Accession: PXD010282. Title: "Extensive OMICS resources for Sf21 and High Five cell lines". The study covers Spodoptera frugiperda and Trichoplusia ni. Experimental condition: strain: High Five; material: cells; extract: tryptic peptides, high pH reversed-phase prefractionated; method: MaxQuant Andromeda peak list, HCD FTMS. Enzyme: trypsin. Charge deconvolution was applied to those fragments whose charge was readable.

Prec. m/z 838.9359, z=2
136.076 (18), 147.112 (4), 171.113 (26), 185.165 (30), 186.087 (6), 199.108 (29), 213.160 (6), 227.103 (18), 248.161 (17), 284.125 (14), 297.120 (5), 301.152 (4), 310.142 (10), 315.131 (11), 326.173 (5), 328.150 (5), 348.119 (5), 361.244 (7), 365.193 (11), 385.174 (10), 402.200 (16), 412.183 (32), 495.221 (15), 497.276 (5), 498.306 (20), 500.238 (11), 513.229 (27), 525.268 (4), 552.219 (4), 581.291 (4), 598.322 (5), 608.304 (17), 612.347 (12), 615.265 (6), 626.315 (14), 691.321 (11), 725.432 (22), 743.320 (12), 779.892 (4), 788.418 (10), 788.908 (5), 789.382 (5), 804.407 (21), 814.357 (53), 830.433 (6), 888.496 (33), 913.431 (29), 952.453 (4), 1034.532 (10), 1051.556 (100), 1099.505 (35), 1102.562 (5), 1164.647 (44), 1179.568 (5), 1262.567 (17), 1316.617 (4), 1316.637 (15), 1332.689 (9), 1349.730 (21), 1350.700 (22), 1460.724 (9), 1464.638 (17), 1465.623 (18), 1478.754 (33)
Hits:
* TPEGQIYYLNHITK (0.99)
Chemical formula: C77H117N19O23
Calculated mass: 1675.8570 Da
Error: +0.2 ppm
Matched intensity: 64%
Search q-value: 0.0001
Matched peaks: {"y8": 1051.556, "y9": 1164.647, "y12": 1478.754, "y7": 888.496, "internal PEGQ": 412.183, "b2": 199.108, "b5": 513.229, "a2": 171.113, "y6": 725.432, "y11": 1349.730, "y4": 498.306, "internal PE": 227.103, "immonium Y": 136.076, "y2": 248.161, "b6-H2O": 608.304, "b5-H2O": 495.221, "internal PEG": 284.125, "b6": 626.315, "y5": 612.347, "internal EGQ": 315.131, "internal LNH": 365.193, "b3-H2O": 310.142, "y8-NH3": 1034.532, "b4": 385.174, "y13^2+": 788.418, "y11-NH3": 1332.689, "y3": 361.244, "precursor-NH3^2+": 830.433, "internal GQ": 186.087, "b3": 328.150, "b10": 1179.568, "a6": 598.322, "b7": 789.382, "internal EGQ-H2O": 297.120, "y1": 147.112, "b11": 1316.617, "internal PEGQI": 525.268, "y13-NH3^2+": 779.892, "b8": 952.453}